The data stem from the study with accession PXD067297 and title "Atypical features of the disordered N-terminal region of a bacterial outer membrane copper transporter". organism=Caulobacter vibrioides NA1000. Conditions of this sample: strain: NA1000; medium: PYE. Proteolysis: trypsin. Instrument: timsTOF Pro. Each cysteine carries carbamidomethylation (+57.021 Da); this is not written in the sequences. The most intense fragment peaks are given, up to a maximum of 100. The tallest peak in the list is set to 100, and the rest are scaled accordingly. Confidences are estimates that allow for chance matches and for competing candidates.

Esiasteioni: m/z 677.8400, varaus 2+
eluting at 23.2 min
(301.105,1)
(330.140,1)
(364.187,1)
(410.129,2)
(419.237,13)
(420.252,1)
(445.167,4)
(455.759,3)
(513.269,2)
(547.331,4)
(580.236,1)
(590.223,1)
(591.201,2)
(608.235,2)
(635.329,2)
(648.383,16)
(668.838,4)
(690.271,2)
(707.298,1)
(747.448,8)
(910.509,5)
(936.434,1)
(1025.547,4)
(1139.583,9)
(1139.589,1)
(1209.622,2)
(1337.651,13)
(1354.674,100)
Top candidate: SGANDYVTKPFR - very strong
Molecular formula: C60H91N17O19 | Monoisotopic mass: 1353.6677 Da | Intensity explained: 89% | From protein: Two-component response regulator cenR (cenR, A0A0H3CEJ4) | Residues: 98-109 | Protein's organism: Caulobacter vibrioides | Neutral mass: 1353.665 Da | Peptide ends: one end was not made by the enzyme | Order not fixed by the main ion series: S1-A3, P10-R12
Ions assigned: 419.237: y_3 | 547.331: y_4 | 648.383: y_5 | 747.448: y_6 | 910.509: y_7 | 455.759: y_7++ | 1025.547: y_8 | 513.269: y_8++ | 1139.583: y_9 | 330.140: b_4 | 445.167: b_5 | 608.235: b_6 | 707.298: b_7 | 936.434: b_9 | 590.223: b_6-H2O | 591.201: b_6-NH3 | 690.271: b_7-NH3 | 580.236: a_6 | 668.838: precursor-H2O++ | 1354.674: precursor | 364.187: int(YVT)